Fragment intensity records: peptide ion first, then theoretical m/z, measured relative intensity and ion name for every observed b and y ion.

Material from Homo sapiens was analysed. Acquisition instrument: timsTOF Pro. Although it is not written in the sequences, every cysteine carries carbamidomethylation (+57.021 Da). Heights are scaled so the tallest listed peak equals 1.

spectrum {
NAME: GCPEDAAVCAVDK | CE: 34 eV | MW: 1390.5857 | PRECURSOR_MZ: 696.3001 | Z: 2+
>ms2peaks
218.059/0.450 <b2>
361.208/0.045 <y3>
432.245/0.875 <y4>
444.155/0.245 <b4>
559.182/0.480 <b5>
592.276/0.900 <y5>
630.219/0.685 <b6>
691.344/0.315 <y6>
762.381/1.000 <y7>
833.419/0.240 <y8>
948.445/0.595 <y9>
1077.488/0.305 <y10>
1174.541/0.400 <y11>
}

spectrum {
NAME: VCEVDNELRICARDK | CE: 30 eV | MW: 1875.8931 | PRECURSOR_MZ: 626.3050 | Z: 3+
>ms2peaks
389.149/0.516 <b3>
488.217/0.762 <b4>
808.388/1.000 <b13(2+)>
809.404/0.466 <y13(2+)>
889.420/0.587 <y14(2+)>
918.494/0.301 <y7>
}

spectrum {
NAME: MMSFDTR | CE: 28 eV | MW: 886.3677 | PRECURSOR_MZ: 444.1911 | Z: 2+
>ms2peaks
263.088/0.403 <b2>
276.167/0.708 <y2>
497.189/0.267 <b4>
538.262/0.371 <y4>
625.294/1.000 <y5>
756.334/0.345 <y6>
}

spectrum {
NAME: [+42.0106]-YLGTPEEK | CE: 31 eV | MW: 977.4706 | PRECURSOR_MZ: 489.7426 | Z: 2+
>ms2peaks
276.155/0.478 <y2>
376.187/0.868 <b3>
405.198/0.625 <y3>
477.234/0.816 <b4>
502.251/0.801 <y4>
574.287/0.735 <b5>
603.298/1.000 <y5>
703.330/0.618 <b6>
832.372/0.500 <b7>
}

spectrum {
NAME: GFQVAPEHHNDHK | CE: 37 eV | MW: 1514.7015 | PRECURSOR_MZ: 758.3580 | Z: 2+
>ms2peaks
333.156/0.598 <b3>
399.199/0.738 <y3>
432.224/1.000 <b4>
503.261/0.533 <b5>
650.300/0.533 <y5>
787.359/0.369 <y6>
866.416/0.647 <b8>
1013.455/0.500 <y8>
1183.560/0.443 <y10>
1232.544/0.598 <b11>
}

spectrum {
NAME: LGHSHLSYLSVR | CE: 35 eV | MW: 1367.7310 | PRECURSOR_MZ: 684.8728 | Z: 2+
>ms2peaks
361.219/1.000 <y3>
395.204/0.559 <b4>
474.303/0.249 <y4>
724.399/0.357 <y6>
732.379/0.286 <b7>
837.483/0.798 <y7>
895.442/0.723 <b8>
974.542/0.587 <y8>
1061.574/0.338 <y9>
}